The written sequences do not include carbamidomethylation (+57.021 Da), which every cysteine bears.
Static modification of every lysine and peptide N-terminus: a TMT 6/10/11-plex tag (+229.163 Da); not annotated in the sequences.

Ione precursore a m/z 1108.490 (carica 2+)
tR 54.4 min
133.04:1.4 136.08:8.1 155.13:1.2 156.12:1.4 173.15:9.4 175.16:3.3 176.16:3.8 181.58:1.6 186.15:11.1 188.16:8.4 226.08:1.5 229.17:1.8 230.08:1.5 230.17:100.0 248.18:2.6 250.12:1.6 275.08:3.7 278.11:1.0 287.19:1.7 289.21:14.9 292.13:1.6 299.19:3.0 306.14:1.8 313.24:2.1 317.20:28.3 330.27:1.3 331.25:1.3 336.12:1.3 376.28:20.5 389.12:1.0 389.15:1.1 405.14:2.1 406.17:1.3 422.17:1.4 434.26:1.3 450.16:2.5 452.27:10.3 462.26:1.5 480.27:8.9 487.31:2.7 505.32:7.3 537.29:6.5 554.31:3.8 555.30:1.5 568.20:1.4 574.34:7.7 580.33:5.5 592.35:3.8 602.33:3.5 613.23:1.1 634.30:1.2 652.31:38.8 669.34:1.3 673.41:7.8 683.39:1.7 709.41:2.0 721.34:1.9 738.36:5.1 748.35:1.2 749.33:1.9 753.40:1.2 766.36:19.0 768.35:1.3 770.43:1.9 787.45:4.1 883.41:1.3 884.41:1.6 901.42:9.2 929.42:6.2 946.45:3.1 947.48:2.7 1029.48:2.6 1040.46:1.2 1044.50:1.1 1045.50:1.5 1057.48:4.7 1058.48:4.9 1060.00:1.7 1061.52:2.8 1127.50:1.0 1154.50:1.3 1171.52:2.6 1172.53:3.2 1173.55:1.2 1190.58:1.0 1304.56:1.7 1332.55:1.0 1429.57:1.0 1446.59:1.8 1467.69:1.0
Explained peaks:
mz,ion
230.17,tag ion
652.31,b4
317.20,b1
376.28,y1
766.36,b5
289.21,a1
452.27,a2
901.42,a6
480.27,b2
136.08,imm. Y
673.41,y4-H3PO4
574.34,y3-H3PO4
505.32,y2
537.29,b3
929.42,b6
738.36,a5
1058.48,b7 M+1
1057.48,b7
787.45,y5-H3PO4
275.08,int(NC)
1172.53,b8 M+1
1061.52,y7-H3PO4
487.31,y2-H2O
947.48,y6-H3PO4
1171.52,b8
1029.48,a7
450.16,int(YGDN)
749.33,b5-NH3
292.13,int(YQ)
250.12,int(NY-CO)
462.26,b2-H2O
230.08,int(DN)
133.04,imm. C(cam)
336.12,int(YGD)
1154.50,b8-NH3
406.17,int(NYQ)
748.35,b5-H2O
634.30,b4-H2O
1040.46,b7-NH3
278.11,int(NY)
389.12,int(NCN)
Interpretation: SYGDNYQNCNVS(ph)EK - 0.99
Mods: phosphorylation on S12
Calculated mass: 2214.9659 Da
Cleavages seen: 10 of 13
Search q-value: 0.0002
Protein: Copper-transporting ATPase (PF3D7_0904900, Q8I3A0)
Organism: Plasmodium falciparum
Order not fixed by the main ion series: C9-S12

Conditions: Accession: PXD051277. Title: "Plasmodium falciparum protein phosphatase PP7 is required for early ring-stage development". Organism of origin: Plasmodium falciparum 3D7. Digestion protease: trypsin. Mass spectrometer Orbitrap Eclipse, fragmentation HCD.